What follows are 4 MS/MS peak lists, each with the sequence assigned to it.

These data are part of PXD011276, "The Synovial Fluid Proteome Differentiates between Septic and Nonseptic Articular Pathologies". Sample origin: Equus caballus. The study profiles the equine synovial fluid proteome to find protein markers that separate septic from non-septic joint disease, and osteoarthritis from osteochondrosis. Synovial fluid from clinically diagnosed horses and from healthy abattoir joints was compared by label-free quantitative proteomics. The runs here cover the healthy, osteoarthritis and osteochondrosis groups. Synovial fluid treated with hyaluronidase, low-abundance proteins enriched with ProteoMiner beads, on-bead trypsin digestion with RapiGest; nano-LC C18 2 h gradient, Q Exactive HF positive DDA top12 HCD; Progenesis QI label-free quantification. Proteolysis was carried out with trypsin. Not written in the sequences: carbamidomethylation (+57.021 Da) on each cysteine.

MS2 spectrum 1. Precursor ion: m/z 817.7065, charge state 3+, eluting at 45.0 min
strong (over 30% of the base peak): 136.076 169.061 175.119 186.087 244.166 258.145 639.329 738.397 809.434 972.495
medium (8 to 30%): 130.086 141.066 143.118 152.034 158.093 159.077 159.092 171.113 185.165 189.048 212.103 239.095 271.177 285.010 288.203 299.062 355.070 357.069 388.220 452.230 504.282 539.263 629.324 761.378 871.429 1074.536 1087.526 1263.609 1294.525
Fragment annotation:
136.076  Imm-Y
186.087  b2
639.329  y5
169.061  b2-NH3
175.119  y1
972.495  y8
809.434  y7
738.397  y6
288.203  y2
159.077  internal SA
141.066  internal SA-H2O
171.113  internal AV
271.177  y2-NH3
158.093  a2
143.118  internal AV-CO
1087.526  y9
Candidate: GQESANSDRFSNADYAVGYMLR
Probability correct: 90%
Other possibilities: none found
Mods: none
Source protein: Chitinase-3-like protein 1 (CHI3L1, A0A3Q2LG11)
Protein's organism: Equus caballus

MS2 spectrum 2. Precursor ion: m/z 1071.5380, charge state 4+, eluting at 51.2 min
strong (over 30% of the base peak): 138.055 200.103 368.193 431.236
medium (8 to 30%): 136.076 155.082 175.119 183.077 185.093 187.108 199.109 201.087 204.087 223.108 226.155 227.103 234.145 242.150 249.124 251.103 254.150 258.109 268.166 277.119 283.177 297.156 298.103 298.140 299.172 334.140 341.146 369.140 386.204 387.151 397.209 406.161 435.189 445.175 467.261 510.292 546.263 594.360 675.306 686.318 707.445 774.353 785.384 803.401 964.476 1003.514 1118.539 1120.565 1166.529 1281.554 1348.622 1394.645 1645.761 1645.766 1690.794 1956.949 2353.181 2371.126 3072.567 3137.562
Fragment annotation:
200.103  b2
431.236  y4
368.193  b4-H2O
299.172  b3
298.140  internal AEP
1956.949  y18
803.401  y7
183.077  b2-NH3
268.166  internal LGP
445.175  internal PEAM(ox)
386.204  b4
467.261  b5-H2O
1003.514  y9
785.384  y7-H2O
675.306  y6
546.263  y5
3072.567  y29-CH4SO
406.161  internal FEE
175.119  y1
686.318  internal PEAM(ox)LQ
1348.622  y12
1645.766  y15
387.151  internal EEGA
258.109  internal EGA
1118.539  y10
283.177  internal GPK
Candidate: AQVSVFEEGAEPEAM(ox)LQVLGPKPTLPEATEDTVKEDAANR
Probability correct: 90%
Other possibilities: none found
Mods: oxidation on M15
Source protein: Gelsolin (GSN, Q28372)
Protein's organism: Equus caballus
Likely also present: YSTTPAQLDSDGSYFLYSK (2+, m/z 1072.00): y2 234.145, b2 251.103, y3 397.209, y4 510.292, y8 964.476, y10 1166.529, y12 1394.645, y15 1690.794

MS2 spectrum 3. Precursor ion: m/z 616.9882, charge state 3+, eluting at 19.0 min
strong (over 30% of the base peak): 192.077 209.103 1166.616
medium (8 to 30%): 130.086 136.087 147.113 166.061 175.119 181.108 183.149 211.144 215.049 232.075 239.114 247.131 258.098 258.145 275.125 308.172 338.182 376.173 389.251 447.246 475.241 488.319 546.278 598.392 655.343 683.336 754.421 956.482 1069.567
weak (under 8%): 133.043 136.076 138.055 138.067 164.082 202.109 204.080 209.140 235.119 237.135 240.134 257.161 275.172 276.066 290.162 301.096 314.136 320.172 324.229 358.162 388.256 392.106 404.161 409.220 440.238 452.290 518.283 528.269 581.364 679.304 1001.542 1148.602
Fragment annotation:
209.103  b2
1166.616  y10
754.421  y6
181.108  a2
183.149  internal PI-CO
175.119  y1
308.172  b3
956.482  y8
338.182  internal HVT
376.173  internal THH
239.114  internal TH
488.319  y4
546.278  b5
275.125  internal HH
211.144  internal PI
247.131  internal HH-CO
683.336  b6
1069.567  y9
389.251  y3
655.343  a6
475.241  internal HVTH
209.140  internal HV-CO
235.119  internal HP
320.172  internal HVT-H2O
409.220  b4
358.162  internal THH-H2O
528.269  b5-H2O
1148.602  y10-H2O
237.135  internal HV
679.304  internal PISDHE
518.283  a5
290.162  b3-H2O
Candidate: AHVTHHPISDHEVTLR
Probability correct: 99%
Other possibilities: none found
Mods: none
Source protein: Ig-like domain-containing protein (A0A3Q2HJE2)
Protein's organism: Equus caballus
Likely also present: ACCDKPLLQK (2+, m/z 616.81): y1 147.113, b2 232.075, y2 275.172, y3 388.256, b3 392.106, y5 598.392, y8 1001.542

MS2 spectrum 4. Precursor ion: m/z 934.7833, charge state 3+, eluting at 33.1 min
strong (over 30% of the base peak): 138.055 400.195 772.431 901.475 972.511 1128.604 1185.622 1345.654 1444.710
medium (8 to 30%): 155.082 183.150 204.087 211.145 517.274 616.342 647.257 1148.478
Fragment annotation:
1345.654  y14
972.511  y10
1185.622  y13
772.431  y8
400.195  b3
1128.604  y12
1444.710  y15
901.475  y9
183.150  internal PL-CO
647.257  b5
616.342  y6
517.274  y5
211.145  internal PL
155.082  internal GP
1148.478  b11
Candidate: RQDSCKGDSGGPLVCGGVAEGVVTSGPR
Probability correct: 90%
Other possibilities: none found
Mods: only the fixed ones
Source protein: Complement factor D (A0A3Q2LBP6)
Protein's organism: Equus caballus